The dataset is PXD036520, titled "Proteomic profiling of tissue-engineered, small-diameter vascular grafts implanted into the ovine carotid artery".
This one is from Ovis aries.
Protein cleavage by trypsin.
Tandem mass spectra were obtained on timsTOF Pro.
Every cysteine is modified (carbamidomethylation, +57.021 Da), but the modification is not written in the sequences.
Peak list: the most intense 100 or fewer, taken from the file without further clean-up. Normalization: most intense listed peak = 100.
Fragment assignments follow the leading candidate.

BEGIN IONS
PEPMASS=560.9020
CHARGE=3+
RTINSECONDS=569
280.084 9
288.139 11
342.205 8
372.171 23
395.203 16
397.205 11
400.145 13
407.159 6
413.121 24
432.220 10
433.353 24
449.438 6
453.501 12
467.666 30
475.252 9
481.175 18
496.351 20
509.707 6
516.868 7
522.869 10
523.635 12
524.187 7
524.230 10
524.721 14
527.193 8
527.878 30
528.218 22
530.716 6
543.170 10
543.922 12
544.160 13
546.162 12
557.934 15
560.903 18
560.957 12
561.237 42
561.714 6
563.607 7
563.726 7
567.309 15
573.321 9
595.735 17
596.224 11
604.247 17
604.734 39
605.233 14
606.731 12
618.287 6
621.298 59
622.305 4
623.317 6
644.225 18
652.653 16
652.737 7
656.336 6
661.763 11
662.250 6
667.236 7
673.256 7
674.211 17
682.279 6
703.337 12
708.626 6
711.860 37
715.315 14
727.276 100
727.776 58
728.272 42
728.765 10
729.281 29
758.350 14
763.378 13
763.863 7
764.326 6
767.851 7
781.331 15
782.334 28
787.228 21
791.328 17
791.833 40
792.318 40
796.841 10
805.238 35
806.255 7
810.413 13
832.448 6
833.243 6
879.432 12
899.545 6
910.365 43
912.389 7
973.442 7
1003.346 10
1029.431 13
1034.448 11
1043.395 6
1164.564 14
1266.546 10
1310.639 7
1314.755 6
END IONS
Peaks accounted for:
395.203,y3+
524.230,y8++
527.878,y12+++
528.218,y12+++ isotope
560.903,precursor+++
621.298,y5+
622.305,y5+ isotope
652.737,y10-H2O++
727.276,y11++
727.776,y11++ isotope
728.272,y11++ 2nd isotope
781.331,y6+
791.328,y12++
910.365,y7+
1029.431,y8-H2O+
1043.395,b8-NH3+
What it could be: {"VKMDCHECPEGYR": "99%"}
Elemental formula: C68H105N21O23S3; Precursor mass error: -0.7 ppm; Bonds covered: 7 of 12; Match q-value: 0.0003; Observed mass: 1679.684 Da; Residues whose order the peaks leave open: M3-C5, P9-E10, G11-R13